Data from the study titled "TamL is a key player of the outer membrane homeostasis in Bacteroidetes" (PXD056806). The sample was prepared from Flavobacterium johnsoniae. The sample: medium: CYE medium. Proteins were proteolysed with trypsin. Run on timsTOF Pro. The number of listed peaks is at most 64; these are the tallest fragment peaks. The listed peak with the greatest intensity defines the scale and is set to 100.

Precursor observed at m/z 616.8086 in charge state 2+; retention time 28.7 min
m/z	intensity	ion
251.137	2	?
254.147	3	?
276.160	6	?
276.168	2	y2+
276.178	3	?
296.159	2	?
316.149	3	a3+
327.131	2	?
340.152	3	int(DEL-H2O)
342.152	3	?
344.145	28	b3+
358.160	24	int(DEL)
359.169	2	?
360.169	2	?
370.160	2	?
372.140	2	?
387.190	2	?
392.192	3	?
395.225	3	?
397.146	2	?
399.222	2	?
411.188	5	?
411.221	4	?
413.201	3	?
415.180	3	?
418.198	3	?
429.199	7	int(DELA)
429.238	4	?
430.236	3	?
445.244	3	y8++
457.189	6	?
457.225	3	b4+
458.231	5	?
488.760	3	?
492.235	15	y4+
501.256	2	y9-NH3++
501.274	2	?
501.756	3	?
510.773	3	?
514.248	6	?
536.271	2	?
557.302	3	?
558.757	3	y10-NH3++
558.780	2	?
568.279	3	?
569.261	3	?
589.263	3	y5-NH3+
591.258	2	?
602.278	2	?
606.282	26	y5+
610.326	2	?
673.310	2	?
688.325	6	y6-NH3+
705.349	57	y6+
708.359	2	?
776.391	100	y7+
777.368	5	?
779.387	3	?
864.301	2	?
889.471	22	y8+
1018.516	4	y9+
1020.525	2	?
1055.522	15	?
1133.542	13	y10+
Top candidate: VDELAVNTDTR
Probability correct: 99%
Modified residues: none; Elemental formula: C50H85N15O21; Calculated mass: 1231.6044 Da; Error: -1.5 ppm; Intensity explained: 69%; Bonds covered: 8 of 10; Source protein: Transcription termination/antitermination protein NusG (nusG, A0A1M5U8Q4); Taxon: Flavobacterium johnsoniae; Neutral mass: 1231.603 Da; Stretches of unproven order: T8-D9, T10-R11